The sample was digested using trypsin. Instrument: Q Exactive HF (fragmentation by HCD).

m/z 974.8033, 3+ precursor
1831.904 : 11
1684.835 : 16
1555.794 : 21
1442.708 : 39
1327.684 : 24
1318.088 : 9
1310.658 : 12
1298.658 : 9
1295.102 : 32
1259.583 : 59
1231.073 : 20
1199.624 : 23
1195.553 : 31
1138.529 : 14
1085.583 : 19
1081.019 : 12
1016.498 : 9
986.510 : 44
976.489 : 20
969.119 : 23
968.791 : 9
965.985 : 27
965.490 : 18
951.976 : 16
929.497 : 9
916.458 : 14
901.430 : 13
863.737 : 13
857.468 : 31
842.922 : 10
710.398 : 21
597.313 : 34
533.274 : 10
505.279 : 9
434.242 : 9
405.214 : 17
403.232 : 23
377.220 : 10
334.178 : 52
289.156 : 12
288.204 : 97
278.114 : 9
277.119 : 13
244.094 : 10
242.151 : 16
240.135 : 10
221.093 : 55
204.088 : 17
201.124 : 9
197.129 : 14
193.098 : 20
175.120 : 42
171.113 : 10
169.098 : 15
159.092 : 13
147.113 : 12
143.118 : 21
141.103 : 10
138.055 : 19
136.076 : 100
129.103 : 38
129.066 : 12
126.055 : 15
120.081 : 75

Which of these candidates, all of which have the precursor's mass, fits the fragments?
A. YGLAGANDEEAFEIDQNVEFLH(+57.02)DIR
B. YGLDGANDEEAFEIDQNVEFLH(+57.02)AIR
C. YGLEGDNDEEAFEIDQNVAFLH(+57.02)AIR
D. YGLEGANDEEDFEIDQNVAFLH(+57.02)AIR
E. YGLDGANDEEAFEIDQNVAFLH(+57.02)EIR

Choice A, YGLAGANDEEAFEIDQNVEFLH(+57.02)DIR.

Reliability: highly likely
Fragment assignments:
* 175.120 = y1
* 288.204 = y2
* 403.232 = y3
* 597.313 = y4
* 710.398 = y5
* 857.468 = y6
* 986.510 = y7
* 1085.583 = y8
* 1199.624 = y9
* 1327.684 = y10
* 1442.708 = y11
* 1555.794 = y12
* 1684.835 = y13
* 842.922 = y13++
* 1831.904 = y14
* 916.458 = y14++
* 951.976 = y15++
* 1016.498 = y16++
* 1081.019 = y17++
* 1138.529 = y18++
* 1195.553 = y19++
* 1231.073 = y20++
* 1259.583 = y21++
* 1295.102 = y22++
* 863.737 = y22+++
* 901.430 = y23+++
* 221.093 = b2
* 334.178 = b3
* 405.214 = b4
* 533.274 = b6
* 1318.088 = b23++
* 1310.658 = y10-NH3
* 193.098 = a2
* 377.220 = a4
* 505.279 = a6
* 968.791 = precursor-H2O+++
* 969.119 = precursor-NH3+++
* 129.066 = int(AG)
* 143.118 = int(GL-CO)
* 171.113 = int(GL)
* 242.151 = int(GLA)
* 244.094 = int(DQ)
* 277.119 = int(FE)
* 120.081 = F immonium
* 136.076 = Y immonium